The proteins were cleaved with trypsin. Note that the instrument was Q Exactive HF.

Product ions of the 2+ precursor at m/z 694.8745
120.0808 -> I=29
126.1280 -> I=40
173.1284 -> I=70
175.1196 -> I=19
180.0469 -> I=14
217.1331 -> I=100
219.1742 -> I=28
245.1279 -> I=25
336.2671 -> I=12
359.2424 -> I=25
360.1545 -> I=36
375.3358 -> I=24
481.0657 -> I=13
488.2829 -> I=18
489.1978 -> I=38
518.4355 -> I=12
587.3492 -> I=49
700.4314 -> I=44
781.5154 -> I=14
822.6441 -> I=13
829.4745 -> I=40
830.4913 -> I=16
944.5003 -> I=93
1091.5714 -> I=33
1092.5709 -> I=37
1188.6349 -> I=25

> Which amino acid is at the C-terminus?
Residue: arginine (R).

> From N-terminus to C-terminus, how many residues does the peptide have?
Its length is 12 residues.

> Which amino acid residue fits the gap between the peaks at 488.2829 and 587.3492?
Delta = 99.0663; match: valine (V) (residue mass 99.0684).

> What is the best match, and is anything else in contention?
SIPFDEIVEIAR (confidence 99%)

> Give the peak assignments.
120.0808 [immonium F], 173.1284 [a2], 175.1196 [y1], 217.1331 [PF-CO internal], 245.1279 [PF internal], 359.2424 [y3], 360.1545 [PFD internal], 488.2829 [y4], 489.1978 [PFDE internal], 587.3492 [y5], 700.4314 [y6], 829.4745 [y7], 944.5003 [y8], 1091.5714 [y9], 1092.5709 [y9 M+1], 1188.6349 [y10]

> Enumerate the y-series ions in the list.
y1, y3, y4, y5, y6, y7, y8, y9 and y10.